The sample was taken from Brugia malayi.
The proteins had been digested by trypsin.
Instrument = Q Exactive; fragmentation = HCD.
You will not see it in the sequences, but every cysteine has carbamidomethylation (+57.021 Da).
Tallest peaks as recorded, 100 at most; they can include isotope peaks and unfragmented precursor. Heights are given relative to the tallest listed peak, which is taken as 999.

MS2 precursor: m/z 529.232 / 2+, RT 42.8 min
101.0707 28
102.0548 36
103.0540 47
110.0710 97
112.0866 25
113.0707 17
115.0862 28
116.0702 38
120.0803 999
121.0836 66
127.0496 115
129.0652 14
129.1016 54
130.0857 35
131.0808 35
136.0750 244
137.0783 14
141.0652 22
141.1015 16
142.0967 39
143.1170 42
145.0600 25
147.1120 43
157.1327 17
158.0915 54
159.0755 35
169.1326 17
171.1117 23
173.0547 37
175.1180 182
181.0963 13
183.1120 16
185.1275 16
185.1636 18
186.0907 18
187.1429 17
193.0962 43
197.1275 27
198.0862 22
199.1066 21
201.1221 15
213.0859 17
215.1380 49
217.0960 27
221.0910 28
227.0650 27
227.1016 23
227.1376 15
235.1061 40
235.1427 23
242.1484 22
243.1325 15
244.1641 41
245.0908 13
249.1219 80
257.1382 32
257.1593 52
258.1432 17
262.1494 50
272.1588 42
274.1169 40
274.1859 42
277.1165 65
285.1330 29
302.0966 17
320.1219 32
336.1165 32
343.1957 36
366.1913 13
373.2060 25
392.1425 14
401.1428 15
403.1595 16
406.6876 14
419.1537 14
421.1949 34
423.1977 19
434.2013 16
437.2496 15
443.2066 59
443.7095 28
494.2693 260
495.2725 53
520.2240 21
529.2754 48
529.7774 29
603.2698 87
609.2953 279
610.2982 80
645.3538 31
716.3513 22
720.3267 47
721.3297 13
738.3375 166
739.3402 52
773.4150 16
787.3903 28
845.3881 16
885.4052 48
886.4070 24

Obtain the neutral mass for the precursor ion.
1056.449 Da, the result of (m/z minus 1.00728) times 2.

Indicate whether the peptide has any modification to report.
None to report.

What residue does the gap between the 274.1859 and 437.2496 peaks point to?
The spacing comes out at 163.0637. That corresponds to tyrosine (Y), residue mass 163.0633.

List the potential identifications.
GDFEDGYVR
Confidence: 99%
Runners-up: n/a

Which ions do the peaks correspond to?
120.08 [Imm-F] | 609.30 [y5+] | 494.27 [y4+] | 136.08 [Imm-Y] | 175.12 [y1+] | 738.34 [y6+] | 249.12 [int FE-CO] | 610.30 [y5+ isotope] | 121.08 [Imm-F isotope] | 277.12 [int FE] | 443.21 [y7++] | 158.09 [y1-NH3+] | 495.27 [y4+ isotope] | 257.16 [y2-NH3+] | 739.34 [y6+ isotope] | 885.41 [y7+] | 720.33 [y6-H2O+] | 193.10 [int GY-CO] | 274.19 [y2+] | 173.05 [b2+] | 102.05 [Imm-E] | 336.12 [int DGY] | 320.12 [b3+] | 221.09 [int GY] | 443.71 [y7++ isotope] | 145.06 [a2+] | 112.09 [Imm-R-NH3] | 886.41 [y7+ isotope] | 520.22 [parent-H2O++] | 302.10 [int EDG] | 434.20 [y7-H2O++] | 437.25 [y3+] | 137.08 [Imm-Y isotope] | 392.14 [int DFE] | 721.33 [y6-H2O+ isotope]